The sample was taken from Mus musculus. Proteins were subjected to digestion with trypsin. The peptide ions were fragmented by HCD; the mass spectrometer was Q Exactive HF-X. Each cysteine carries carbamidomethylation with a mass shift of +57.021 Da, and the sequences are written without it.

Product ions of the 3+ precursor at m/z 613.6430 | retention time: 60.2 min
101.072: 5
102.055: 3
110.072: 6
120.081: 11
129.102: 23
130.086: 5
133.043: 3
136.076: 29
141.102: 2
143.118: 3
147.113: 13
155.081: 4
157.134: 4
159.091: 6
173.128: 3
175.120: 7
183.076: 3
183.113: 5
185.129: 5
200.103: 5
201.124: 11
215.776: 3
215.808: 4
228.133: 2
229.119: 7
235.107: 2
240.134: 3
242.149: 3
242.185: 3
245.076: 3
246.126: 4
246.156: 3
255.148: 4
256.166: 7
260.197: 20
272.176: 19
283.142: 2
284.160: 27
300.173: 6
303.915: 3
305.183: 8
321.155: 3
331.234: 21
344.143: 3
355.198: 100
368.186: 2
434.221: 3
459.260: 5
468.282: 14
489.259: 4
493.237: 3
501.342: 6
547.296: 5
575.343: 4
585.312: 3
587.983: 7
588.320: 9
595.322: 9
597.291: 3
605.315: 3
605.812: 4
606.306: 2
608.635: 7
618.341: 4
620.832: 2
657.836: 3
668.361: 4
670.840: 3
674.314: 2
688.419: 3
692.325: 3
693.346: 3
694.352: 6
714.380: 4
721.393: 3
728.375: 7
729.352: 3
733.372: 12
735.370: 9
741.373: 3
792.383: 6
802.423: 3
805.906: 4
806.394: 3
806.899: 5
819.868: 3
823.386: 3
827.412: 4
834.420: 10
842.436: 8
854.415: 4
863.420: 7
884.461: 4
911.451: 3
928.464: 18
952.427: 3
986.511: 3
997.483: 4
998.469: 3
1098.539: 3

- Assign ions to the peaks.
  147.11	y1 +K
305.18	y3 +GT
434.22	y4 +E
618.34	y6 +AI
733.37	y7 +N[Deamidated]
834.42	y8 +T
997.48	y9 +Y
805.91	y14^2+
863.42	y15^2+ +D
229.12	b2 +ID
714.38	b6
842.44	b7 +Q
129.10	y1-H2O
130.09	y1-NH3
854.42	y15-H2O^2+
694.35	b12-H2O^2+
201.12	a2
101.07	Q immonium
102.06	E immonium
136.08	Y immonium

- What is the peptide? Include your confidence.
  {"IDSRLEQYTN[Deamidated]AIEGTK": 0.99}

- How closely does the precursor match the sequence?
  The computed m/z is 613.6425; the error is therefore +0.8 ppm.